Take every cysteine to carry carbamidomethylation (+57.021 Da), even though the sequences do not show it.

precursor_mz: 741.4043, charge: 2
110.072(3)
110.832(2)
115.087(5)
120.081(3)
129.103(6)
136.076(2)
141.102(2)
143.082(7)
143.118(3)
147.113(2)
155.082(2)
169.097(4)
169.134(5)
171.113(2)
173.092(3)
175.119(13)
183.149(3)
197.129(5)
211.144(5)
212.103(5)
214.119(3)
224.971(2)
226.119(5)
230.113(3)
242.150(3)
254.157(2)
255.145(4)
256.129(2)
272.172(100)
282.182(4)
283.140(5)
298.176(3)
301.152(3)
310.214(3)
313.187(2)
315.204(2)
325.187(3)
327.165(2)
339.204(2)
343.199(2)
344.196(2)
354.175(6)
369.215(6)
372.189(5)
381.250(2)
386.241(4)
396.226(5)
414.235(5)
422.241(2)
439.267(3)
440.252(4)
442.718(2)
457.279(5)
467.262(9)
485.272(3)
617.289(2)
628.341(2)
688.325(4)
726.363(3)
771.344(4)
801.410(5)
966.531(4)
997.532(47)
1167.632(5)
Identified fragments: 175.119: y1 +R, 272.172: y2 +P, 617.289: y5 +TED, 688.325: y6 +A, 801.410: y7 +L, 997.532: y9 +PV, 1167.632: y11 +GL, 143.082: b2 +AA, 214.119: b3 +A, 372.189: b5 +TG, 485.272: b6 +L, 255.145: y2-17, 354.175: b5-18, 467.262: b6-18, 115.087: a2, 344.196: a5, 457.279: a6, 143.118: int. GL-28, 155.082: int. AT-18, 169.134: int. PV-28, 171.113: int. GL, 173.092: int. AT, 183.149: int. LP-28, 197.129: int. PV, 211.144: int. LP, 212.103: int. ATG-18, 230.113: int. ATG, 301.152: int. AATG, 310.214: int. LPV, 343.199: int. ATGL, 369.215: int. TGLP, 381.250: int. PVLA
Top candidate: AAATGLPVLATEDPR
Assignment confidence: 0.99
Elemental formula: C64H108N18O22
Calculated mass: 1480.7886 Da
Precursor mass error: +3.7 ppm
Share of listed intensity explained: 74%
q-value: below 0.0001
Observed mass: 1480.794 Da
Order taken from the database: P7-V8, T11-D13

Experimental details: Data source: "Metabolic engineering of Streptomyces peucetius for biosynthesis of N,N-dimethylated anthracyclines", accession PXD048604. This one is from Streptomyces peucetius subsp. caesius. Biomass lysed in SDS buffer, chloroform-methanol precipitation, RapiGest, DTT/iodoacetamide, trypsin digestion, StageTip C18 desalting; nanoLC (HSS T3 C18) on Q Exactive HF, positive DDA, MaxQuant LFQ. The proteins were cleaved with trypsin. Instrument: Q Exactive HF; fragmentation: HCD.